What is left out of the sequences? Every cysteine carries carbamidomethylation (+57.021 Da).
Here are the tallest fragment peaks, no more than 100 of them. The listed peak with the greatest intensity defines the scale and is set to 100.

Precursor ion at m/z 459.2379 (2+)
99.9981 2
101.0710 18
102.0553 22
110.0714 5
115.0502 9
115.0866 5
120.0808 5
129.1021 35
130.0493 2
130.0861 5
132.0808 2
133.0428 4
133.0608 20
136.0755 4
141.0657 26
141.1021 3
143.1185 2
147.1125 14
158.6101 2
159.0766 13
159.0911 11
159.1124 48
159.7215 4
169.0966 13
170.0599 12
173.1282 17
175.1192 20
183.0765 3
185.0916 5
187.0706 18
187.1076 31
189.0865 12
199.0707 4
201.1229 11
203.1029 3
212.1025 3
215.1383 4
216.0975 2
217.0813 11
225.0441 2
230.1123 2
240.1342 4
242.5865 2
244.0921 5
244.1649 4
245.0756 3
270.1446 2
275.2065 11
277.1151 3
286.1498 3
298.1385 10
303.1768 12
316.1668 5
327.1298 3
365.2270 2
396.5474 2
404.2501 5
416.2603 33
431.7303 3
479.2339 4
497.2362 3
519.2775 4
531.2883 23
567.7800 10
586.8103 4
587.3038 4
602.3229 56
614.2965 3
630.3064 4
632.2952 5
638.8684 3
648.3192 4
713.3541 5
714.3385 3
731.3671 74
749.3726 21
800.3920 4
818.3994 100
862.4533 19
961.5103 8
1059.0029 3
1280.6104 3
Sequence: VSEADIQR, 0.99
PTMs: none
Molecular formula: C37H64N12O15
Theoretical neutral mass: 916.4614 Da
Precursor mass error: -0.2 ppm
Matched intensity: 58%
Bond coverage: 7 of 7
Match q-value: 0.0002
Source protein: Neuroendocrine protein 7B2 (SCG5, P05408)
Order taken from the database: none
Marked peaks:
y1	175.1192
y2	303.1768
y3	416.2603
y4	531.2883
y5	602.3229
y6	731.3671
y7	818.3994
b2	187.1076
y2-NH3	286.1498
y6-H2O	713.3541
y6-NH3	714.3385
y7-H2O	800.3920
b2-H2O	169.0966
b3-H2O	298.1385
a2	159.1124
int. AD-CO	159.0766
int. AD	187.0706
int. SE-CO	189.0865
int. SE-H2O	199.0707
int. SE	217.0813
Imm-Q	101.0710
Imm-E	102.0553

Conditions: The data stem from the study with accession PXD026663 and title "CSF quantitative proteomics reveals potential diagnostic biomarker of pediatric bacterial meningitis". The sample derives from Homo sapiens. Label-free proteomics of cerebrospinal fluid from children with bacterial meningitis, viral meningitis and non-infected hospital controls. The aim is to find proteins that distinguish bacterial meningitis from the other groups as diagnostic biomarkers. Conditions of this sample: material: cerebrospinal fluid. Enzymatic digestion was performed using trypsin. For these measurements the instrument was Q Exactive. Fragment m/z values are singly charged equivalents where a charge could be assigned, and as recorded otherwise.